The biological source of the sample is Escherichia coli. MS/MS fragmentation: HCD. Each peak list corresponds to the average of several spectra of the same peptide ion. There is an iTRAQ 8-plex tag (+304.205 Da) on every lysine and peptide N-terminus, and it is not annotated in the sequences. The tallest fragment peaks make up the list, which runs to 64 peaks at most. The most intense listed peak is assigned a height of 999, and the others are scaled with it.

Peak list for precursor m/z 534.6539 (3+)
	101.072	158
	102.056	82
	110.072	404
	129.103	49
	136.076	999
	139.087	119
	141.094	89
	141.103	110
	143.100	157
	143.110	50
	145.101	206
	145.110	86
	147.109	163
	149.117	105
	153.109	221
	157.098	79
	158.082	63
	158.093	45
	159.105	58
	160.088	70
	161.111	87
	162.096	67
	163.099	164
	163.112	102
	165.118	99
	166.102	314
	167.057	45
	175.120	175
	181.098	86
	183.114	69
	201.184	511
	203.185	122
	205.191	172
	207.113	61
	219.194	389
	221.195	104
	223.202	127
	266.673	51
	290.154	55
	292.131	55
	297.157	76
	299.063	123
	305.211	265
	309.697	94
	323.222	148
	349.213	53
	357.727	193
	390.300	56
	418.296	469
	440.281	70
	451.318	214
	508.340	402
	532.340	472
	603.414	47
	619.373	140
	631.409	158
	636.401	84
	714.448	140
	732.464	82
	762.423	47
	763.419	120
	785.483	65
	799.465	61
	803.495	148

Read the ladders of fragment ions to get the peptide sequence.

The precursor ion at m/z 534.6539 carries charge 3+, so its neutral mass is 1600.940 Da.

For the y series, read from the C-terminus and start from water plus a proton (19.018):
y1 451.318: +432.300 = K(+304.21)
y2 508.340: +57.022 = G
y3 636.401: +128.061 = Q
y4 799.465: +163.064 = Y
From the final y ion to the whole peptide (MH+): 802.48 = a gap, left open

b ions read from the N-terminal end; the starting point is a proton (1.007):
b1 418.296: +417.289 = L/I with the terminal +304.21
b2 532.340: +114.044 = N
b3 631.409: +99.069 = V
b4 732.464: +101.055 = T
b5 803.495: +71.031 = A

Match: INVTAYQGK, calculated mass 1600.940 Da. Caveat: nothing in these steps tells L from I.

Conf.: 99%
Fragment ions: imm(Q) = 101.072, imm(Y) = 136.076, intact tag = 305.211, a1 = 390.300, b1 = 418.296, y1 = 451.318, y2 = 508.340, b2 = 532.340, a3 = 603.414, y3-NH3 = 619.373, b3 = 631.409, y3 = 636.401, b4-H2O = 714.448, b4 = 732.464, b5-H2O = 785.483, y4 = 799.465, b5 = 803.495